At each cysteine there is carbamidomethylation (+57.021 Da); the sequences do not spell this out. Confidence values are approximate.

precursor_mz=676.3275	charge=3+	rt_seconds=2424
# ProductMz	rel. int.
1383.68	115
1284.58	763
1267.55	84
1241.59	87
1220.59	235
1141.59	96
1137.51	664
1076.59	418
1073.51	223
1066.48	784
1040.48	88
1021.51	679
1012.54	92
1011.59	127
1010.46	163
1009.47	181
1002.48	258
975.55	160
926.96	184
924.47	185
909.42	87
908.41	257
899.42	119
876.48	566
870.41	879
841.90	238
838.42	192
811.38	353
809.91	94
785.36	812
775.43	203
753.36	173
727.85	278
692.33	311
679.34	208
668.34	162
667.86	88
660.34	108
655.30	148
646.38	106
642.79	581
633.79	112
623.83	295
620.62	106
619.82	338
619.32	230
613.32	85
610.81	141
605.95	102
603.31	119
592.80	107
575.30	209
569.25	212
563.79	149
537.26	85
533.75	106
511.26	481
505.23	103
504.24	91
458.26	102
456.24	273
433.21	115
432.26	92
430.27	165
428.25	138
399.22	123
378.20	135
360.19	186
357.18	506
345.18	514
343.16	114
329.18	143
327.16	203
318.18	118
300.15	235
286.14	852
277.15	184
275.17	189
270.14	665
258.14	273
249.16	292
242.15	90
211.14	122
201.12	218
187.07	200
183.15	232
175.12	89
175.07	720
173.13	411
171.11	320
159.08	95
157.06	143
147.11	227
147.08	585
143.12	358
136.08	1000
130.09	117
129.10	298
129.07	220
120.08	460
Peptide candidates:
- SSLGIDAVFAGTNDM[Oxidation]KEQK: confident
Modified residues: oxidation on M15
Elemental formula: C85H139N23O32S
Bonds covered: 14 of 18
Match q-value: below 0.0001
Neutral mass: 2025.961 Da
Ions assigned: 147.11 y1 | 275.17 y2 | 679.34 y5 | 908.41 y7 | 1009.47 y8 | 505.23 y8++ | 1066.48 y9 | 533.75 y9++ | 1137.51 y10 | 569.25 y10++ | 1284.58 y11 | 642.79 y11++ | 692.33 y12++ | 727.85 y13++ | 785.36 y14++ | 841.90 y15++ | 870.41 y16++ | 926.96 y17++ | 175.07 b2 | 345.18 b4 | 458.26 b5 | 129.10 y1-H2O | 130.09 y1-NH3 | 258.14 y2-NH3 | 1002.48 y9-CH4SO | 1073.51 y10-CH4SO | 537.26 y10-CH4SO++ | 1220.59 y11-CH4SO | 1267.55 y11-NH3 | 633.79 y11-H2O++ | 753.36 y14-CH4SO++ | 809.91 y15-CH4SO++ | 838.42 y16-CH4SO++ | 157.06 b2-H2O | 270.14 b3-H2O | 327.16 b4-H2O | 147.08 a2 | 430.27 a5 | 129.07 int AG | 143.12 int LG-CO | 159.08 int GT | 171.11 int LG | 173.13 int SL-CO | 187.07 int DA | 201.12 int SL | 286.14 int GID | 300.15 int IDA | 318.18 int AVF | 357.18 int GIDA | 399.22 int LGID | 433.21 int DAVF | 120.08 imm F

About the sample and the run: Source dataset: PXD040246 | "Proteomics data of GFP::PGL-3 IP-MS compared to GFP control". Sample from Caenorhabditis elegans. Sample conditions: material: embryos; treatment: heat stress (26 °C); extract: GFP-Trap immunoprecipitation. The protease here was trypsin. The spectra come from Orbitrap Exploris 480, and fragmentation was by HCD.